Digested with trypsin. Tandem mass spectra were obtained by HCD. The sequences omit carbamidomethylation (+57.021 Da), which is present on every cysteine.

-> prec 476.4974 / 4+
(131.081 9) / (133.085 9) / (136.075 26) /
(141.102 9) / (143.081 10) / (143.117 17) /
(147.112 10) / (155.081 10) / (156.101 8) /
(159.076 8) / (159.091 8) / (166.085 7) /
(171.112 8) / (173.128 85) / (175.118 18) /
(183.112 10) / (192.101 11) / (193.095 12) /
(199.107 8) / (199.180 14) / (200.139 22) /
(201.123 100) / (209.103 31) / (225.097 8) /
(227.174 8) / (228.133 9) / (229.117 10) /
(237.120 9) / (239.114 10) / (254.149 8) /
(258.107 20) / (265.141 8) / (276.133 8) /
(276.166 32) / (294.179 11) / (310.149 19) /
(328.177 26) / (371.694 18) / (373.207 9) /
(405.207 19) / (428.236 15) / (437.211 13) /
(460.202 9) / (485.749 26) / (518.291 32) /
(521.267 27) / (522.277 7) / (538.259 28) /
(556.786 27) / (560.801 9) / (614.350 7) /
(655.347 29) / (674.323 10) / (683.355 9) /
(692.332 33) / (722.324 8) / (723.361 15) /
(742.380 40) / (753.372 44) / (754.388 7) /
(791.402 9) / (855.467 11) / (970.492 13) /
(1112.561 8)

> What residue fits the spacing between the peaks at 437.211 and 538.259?
The residue mass of threonine (T) is 101.048, which matches the gap of 101.048.

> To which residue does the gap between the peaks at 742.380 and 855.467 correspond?
The two peaks differ by 113.087; this matches leucine or isoleucine (L/I), residue mass 113.084.

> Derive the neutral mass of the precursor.
M = (m/z − 1.00728) × 4 = 1901.960 Da.

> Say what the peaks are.
175.118 y1 +R
276.166 y2 +T
405.207 y3 +E
518.291 y4 +I
655.347 y5 +H
328.177 y5^2
742.380 y6 +S
371.694 y6^2
855.467 y7 +L
428.236 y7^2
970.492 y8 +D
485.749 y8^2
521.267 y9^2 +A
1112.561 y10 +A
556.786 y10^2
683.355 y13^2 +PGV
229.117 b2 +DI
437.211 b4 +AH
538.259 b5 +T
692.332 b7 +PG
791.402 b8 +V
674.323 b7-18
201.123 a2
143.081 int. AA
143.117 int. VA-28
155.081 int. PG
171.112 int. VA
199.107 int. TP
209.103 int. AH
225.097 int. SH
228.133 int. GVA
239.114 int. HT
254.149 int. PGV
258.107 int. AAD
310.149 int. AHT

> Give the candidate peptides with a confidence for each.
DIAHTPGVAADLSHIETR (prob. 99%)

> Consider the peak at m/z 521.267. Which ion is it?
Assignment for m/z 521.267: y9^2, i.e. the last 9 residues (ADLSHIETR), charge 2+.

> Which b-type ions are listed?
b2, b4, b5, b7 and b8.

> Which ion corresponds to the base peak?
The ion a2 accounts for m/z 201.123: the first 2 residues (DI), charge 1+, minus CO.

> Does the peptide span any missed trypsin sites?
Zero missed sites.